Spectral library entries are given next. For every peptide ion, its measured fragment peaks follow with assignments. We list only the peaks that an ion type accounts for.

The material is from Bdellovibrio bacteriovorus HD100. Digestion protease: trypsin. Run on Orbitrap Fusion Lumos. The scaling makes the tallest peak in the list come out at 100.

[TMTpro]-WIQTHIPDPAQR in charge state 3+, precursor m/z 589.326
471.267,100 (y4);110.071,46 (immonium H);491.295,30 (b1);683.345,27 (y6)
833.482,24 (b4);604.377,20 (b2);815.469,16 (b4-H2O);732.435,16 (b3)
485.773,7 (b5++);454.239,7 (y4-NH3);1016.541,6 (y9-H2O);305.215,6 (cleaved tag)
211.144,6 (IP internal);796.432,6 (y7);239.113,4 (TH internal);297.155,3 (PAQ internal)
1034.545,2 (y9);970.545,2 (b5)
Confidence: 0.99

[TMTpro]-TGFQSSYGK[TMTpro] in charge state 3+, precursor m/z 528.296
508.341,100 (y2);463.283,70 (b2);610.351,65 (b3);136.075,44 (immonium Y)
451.319,35 (y1);120.080,32 (immonium F);671.405,24 (y3);582.357,23 (a3)
738.410,19 (b4);894.458,18 (b6-H2O);305.215,11 (cleaved tag);807.428,10 (b5-H2O)
758.435,10 (y4);406.263,7 (b1);825.446,6 (b5);912.477,6 (b6)
845.466,5 (y5);336.205,4 (y3++)
Confidence: 0.99